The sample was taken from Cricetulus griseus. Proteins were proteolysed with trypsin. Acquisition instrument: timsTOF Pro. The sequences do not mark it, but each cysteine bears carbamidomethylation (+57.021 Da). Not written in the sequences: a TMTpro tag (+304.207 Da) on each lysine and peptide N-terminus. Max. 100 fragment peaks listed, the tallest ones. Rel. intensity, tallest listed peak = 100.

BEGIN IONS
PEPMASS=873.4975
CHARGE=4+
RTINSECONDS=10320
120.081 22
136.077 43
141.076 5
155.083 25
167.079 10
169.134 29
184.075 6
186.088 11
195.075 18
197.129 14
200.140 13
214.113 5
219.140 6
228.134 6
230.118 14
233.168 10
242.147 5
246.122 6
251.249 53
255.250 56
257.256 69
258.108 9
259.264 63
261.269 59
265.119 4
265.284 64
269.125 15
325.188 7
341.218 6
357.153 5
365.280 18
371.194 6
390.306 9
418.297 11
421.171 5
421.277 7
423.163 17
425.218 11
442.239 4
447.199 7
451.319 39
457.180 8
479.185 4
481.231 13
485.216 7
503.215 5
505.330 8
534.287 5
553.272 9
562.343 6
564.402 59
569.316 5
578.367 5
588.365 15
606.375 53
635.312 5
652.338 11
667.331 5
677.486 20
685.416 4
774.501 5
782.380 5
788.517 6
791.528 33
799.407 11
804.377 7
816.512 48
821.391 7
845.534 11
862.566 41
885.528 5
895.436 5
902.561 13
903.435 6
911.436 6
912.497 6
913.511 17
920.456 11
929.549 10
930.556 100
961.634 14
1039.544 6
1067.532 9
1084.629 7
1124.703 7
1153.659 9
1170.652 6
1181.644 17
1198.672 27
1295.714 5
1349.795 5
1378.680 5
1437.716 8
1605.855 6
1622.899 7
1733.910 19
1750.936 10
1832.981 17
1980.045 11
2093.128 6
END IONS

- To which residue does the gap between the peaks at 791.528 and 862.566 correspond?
  For a gap of 71.038, the match is alanine (A), with residue mass 71.037.

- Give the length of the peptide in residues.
  The peptide has 26 residues.

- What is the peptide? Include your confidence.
  ISTPLNPGNPVNNQVFIQEYVANLLK (99%)

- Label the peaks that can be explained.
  {"120.081": "Imm-F", "136.077": "Imm-Y", "155.083": "PG internal", "169.134": "PV-CO internal", "186.088": "AN internal", "197.129": "PV internal", "200.140": "LN-CO internal", "228.134": "LN internal", "242.147": "IQ internal", "258.108": "QE internal", "269.125": "NPG internal", "325.188": "PLN internal", "341.218": "NLL internal", "357.153": "NNQ internal", "371.194": "IQE internal", "390.306": "a1+", "418.297": "b1+", "421.171": "QEY internal", "451.319": "y1+", "505.330": "b2+", "553.272": "PVNNQ internal", "564.402": "y2+", "588.365": "b3-H2O+", "606.375": "b3+", "652.338": "PVNNQV internal", "677.486": "y3+", "685.416": "b4-H2O+", "774.501": "y4-NH3+", "788.517": "a5+", "791.528": "y4+", "816.512": "b5+", "845.534": "y5-NH3+", "862.566": "y5+", "902.561": "a6+", "930.556": "b6+", "961.634": "y6+", "1084.629": "b8+", "1124.703": "y7+", "1181.644": "b9-NH3+", "1198.672": "b9+", "1295.714": "b10+", "1605.855": "b13-NH3+", "1733.910": "b14-NH3+", "1750.936": "b14+", "1832.981": "b15-NH3+", "1980.045": "b16-NH3+", "2093.128": "b17-NH3+"}

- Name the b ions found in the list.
  b1, b2, b3, b5, b6, b8, b9, b10 and b14.